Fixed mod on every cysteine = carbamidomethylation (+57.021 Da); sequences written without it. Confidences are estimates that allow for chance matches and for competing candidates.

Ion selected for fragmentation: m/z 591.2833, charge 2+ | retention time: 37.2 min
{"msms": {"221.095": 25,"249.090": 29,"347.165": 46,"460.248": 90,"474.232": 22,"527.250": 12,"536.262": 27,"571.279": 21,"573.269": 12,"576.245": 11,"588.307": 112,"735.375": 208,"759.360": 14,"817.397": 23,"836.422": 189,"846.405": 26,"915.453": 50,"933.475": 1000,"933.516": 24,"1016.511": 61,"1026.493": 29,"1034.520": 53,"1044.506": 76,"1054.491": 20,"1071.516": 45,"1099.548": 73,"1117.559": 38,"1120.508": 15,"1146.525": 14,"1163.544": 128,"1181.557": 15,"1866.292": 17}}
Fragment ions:
933.475,y8
735.375,y6
836.422,y7
588.307,y5
460.248,y4
1016.511,y9-H2O
1034.520,y9
347.165,y3
249.090,b2
221.095,a2
474.232,internal PTFQ
571.279,y5-NH3
1181.557,prec
576.245,b5-H2O
Leading candidate: M[Oxidation]TPTFQLGDR
Reliability: secure, 99%
Chemical formula: C50H80N14O17S; Monoisotopic mass: 1180.5547 Da; Error: -2.2 ppm; Intensity explained: 75%; Source protein: Zona pellucida sperm-binding protein 3 (ZP3, P48830); Protein's organism: Bos taurus; Measured neutral mass: 1180.552 Da

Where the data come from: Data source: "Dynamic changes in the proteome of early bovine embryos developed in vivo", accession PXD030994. Taxonomy: Bos taurus. The study follows proteome changes across preimplantation development of bovine embryos produced in vivo in superovulated, inseminated donor cows. Pools of embryos at successive stages (8-12 cell, morula, compact morula, blastocyst in these runs) were compared by label-free spectral counting, with pairwise comparisons between consecutive stages. Sample conditions: strain: Holstein (donor dams); material: pooled embryos; setting: developed in vivo; time: 8-12 cell stage. Proteolysis: trypsin. Analysis was carried out on timsTOF Pro.